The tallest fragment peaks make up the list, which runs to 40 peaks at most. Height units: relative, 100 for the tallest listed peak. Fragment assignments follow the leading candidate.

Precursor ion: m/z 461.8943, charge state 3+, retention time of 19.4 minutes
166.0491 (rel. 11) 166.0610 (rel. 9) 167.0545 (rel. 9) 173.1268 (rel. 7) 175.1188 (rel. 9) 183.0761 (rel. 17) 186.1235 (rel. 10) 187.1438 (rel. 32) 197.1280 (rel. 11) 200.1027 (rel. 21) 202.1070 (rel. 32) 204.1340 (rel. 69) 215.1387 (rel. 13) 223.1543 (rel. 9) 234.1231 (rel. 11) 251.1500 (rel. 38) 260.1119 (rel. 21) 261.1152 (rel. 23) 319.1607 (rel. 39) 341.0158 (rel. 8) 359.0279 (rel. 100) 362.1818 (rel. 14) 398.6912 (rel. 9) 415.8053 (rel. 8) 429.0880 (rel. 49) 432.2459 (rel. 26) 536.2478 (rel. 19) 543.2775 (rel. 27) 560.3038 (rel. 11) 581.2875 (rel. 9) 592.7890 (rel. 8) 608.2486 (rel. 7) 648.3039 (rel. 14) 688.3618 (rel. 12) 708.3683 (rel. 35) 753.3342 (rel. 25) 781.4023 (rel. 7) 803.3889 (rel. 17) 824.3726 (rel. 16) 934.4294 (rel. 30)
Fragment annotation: 204.13 = y2; 319.16 = y3; 251.15 = int. LH; 934.43 = y9; 543.28 = y5-NH3; 432.25 = y4; 753.33 = b7; 200.10 = b2; 536.25 = y10^2; 803.39 = y8; 183.08 = b2-NH3; 824.37 = b8; 648.30 = y12-NH3^2; 688.36 = y7; 560.30 = y5; 186.12 = y2-H2O; 581.29 = b5; 223.15 = int. LH-CO; 592.79 = y11^2
Ranking: {"AQLHMDGAQIDGK": 0.99}
Modified residues: none | Mass error: -0.1 ppm | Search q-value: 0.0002 | Observed mass: 1382.661 Da | Stretches of unproven order: A1-Q2, G12-K13

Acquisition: The sample was taken from Nicotiana benthamiana. Cleaved with trypsin. Fragmentation: HCD; instrument: Q Exactive.